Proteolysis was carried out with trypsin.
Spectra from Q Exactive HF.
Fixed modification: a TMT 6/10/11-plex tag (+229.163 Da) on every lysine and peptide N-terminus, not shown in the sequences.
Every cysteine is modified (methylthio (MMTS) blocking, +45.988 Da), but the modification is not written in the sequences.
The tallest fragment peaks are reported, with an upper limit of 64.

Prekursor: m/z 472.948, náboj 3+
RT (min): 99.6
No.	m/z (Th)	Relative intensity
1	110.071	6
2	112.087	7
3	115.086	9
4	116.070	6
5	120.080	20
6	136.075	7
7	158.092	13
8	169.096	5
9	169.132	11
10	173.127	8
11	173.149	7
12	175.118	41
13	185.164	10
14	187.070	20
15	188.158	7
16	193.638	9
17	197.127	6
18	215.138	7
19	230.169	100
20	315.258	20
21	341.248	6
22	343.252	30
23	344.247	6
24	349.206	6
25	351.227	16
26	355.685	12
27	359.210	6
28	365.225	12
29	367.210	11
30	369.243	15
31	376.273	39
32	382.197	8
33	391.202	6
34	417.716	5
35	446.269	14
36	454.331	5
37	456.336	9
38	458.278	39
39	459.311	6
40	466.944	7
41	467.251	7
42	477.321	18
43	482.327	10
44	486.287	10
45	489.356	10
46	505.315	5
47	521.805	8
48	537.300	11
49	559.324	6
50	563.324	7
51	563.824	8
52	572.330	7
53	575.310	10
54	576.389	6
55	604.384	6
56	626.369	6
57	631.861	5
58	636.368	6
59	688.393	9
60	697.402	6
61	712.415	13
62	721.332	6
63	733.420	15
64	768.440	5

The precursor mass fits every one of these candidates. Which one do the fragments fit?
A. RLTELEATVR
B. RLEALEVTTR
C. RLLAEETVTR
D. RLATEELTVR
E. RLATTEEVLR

A - RLTELEATVR. b and y ions matched: 9 for A, 2 for B, 3 for C, 4 for D and 2 for E.

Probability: 99%
Fragment annotation:
112.087 imm R-17
158.092 y1-17
175.118 y1
193.638 b1^2
230.169 tag ion
365.225 b4^2
446.269 y4
466.944 parent-18^3
482.327 b2-17
486.287 b6^2
521.805 b7^2
563.324 b8-18^2
563.824 b8-18^2 isotope
572.330 b8^2
575.310 y5
688.393 y6
712.415 b4-17